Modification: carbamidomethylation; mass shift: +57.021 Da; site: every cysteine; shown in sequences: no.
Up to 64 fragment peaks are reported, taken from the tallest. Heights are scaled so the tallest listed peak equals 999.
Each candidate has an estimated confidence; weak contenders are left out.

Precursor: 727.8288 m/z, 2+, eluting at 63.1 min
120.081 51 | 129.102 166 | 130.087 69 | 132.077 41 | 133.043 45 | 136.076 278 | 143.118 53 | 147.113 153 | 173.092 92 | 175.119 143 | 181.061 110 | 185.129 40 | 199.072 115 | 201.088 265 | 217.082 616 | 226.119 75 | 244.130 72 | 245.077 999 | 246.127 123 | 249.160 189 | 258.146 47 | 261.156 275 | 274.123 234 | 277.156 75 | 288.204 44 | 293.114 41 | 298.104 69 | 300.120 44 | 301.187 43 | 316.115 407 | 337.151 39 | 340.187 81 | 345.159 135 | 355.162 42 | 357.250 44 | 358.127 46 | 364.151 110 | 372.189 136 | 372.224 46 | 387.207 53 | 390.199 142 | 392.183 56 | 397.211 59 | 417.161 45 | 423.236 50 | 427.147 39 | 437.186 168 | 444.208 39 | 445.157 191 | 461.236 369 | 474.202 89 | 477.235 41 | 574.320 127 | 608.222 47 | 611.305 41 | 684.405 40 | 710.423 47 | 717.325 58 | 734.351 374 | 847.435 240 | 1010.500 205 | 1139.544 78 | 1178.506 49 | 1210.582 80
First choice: DEAEYICIAENK, probability 99%
Error: +2.4 ppm | Matched intensity: 83% | Source protein: Neural cell adhesion molecule 1 (NCAM1, P13591) | Measured neutral mass: 1453.643 Da
Assignments: 147.11 -> y1, 261.16 -> y2, 390.20 -> y3, 461.24 -> y4, 574.32 -> y5, 734.35 -> y6, 847.44 -> y7, 1010.50 -> y8, 1139.54 -> y9, 1210.58 -> y10, 245.08 -> b2, 316.12 -> b3, 445.16 -> b4, 608.22 -> b5, 129.10 -> y1-H2O, 130.09 -> y1-NH3, 244.13 -> y2-NH3, 372.19 -> y3-H2O, 444.21 -> y4-NH3, 717.33 -> y6-NH3, 298.10 -> b3-H2O, 427.15 -> b4-H2O, 217.08 -> a2, 417.16 -> a4, 173.09 -> EA-CO internal, 185.13 -> IA internal, 201.09 -> EA internal, 246.13 -> IC-CO internal, 249.16 -> YI-CO internal, 274.12 -> IC internal, 277.16 -> YI internal, 293.11 -> EY internal, 345.16 -> CIA internal, 364.15 -> AEY internal, 387.21 -> ICI internal, 437.19 -> YIC internal, 474.20 -> CIAE internal, 477.24 -> AEYI internal, 133.04 -> imm. C(cam), 136.08 -> imm. Y

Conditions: The sample comes from Homo sapiens. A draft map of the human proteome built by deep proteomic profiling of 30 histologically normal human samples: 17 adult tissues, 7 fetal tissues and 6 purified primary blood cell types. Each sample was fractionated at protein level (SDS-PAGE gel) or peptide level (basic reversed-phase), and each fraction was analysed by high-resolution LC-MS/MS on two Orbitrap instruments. Sample details: clinical group: histologically normal; time: fetal; material: brain; extract: basic reversed-phase peptide fractionation; method: basic reversed-phase fractionation, LTQ Orbitrap Elite; fraction: 04. Fragmented using HCD.